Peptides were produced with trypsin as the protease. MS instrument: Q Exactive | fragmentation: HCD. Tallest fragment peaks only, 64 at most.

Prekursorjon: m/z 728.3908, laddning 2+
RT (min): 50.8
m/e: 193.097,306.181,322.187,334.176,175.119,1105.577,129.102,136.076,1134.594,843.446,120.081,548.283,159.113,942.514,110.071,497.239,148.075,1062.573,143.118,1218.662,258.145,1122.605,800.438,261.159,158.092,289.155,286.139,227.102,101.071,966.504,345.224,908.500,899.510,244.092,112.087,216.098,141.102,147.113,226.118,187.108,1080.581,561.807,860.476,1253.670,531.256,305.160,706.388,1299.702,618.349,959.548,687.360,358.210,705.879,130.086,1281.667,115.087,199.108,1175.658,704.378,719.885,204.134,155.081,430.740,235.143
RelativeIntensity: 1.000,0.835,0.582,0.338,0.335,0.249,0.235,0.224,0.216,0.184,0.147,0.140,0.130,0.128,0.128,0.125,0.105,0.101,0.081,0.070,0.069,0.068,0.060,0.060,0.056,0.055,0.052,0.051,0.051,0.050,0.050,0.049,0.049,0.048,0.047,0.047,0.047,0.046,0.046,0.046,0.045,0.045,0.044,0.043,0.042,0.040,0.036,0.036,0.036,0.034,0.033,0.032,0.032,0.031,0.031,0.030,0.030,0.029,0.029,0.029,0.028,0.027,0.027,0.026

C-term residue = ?
Arginine, R.

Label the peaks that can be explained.
175.119 y1 +R; 322.187 y2 +F; 548.283 y4 +PE; 704.378 y5 +R; 860.476 y7 +GV; 430.740 y7^2; 959.548 y8 +V; 1122.605 y9 +Y; 561.807 y9^2; 618.349 y10^2 +L; 334.176 b2 +(cam)-YL; 497.239 b3 +Y; 908.500 b7; 1134.594 b9 +PE; 1281.667 b10 +F; 158.092 y1-NH3; 305.160 y2-NH3; 531.256 y4-NH3; 687.360 y5-NH3; 843.446 y7-NH3; 942.514 y8-NH3; 1105.577 y9-NH3; 1218.662 y10-NH3; 193.097 a1; 306.181 a2; 1253.670 a10; 199.108 int(PE-CO); 227.102 int(PE); 112.087 imm. R-NH3; 120.081 imm. F; 136.076 imm. Y

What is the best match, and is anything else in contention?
{"(cam)-YLYVGVRPEFR": "85%"}

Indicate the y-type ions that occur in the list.
y1, y2, y4, y5, y7, y8, y9 and y10.

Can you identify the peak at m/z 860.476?
Peak m/z 860.476 -> y7: the last 7 residues (GVRPEFR), charge 1+.

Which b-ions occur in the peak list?
b2, b3, b7, b9 and b10.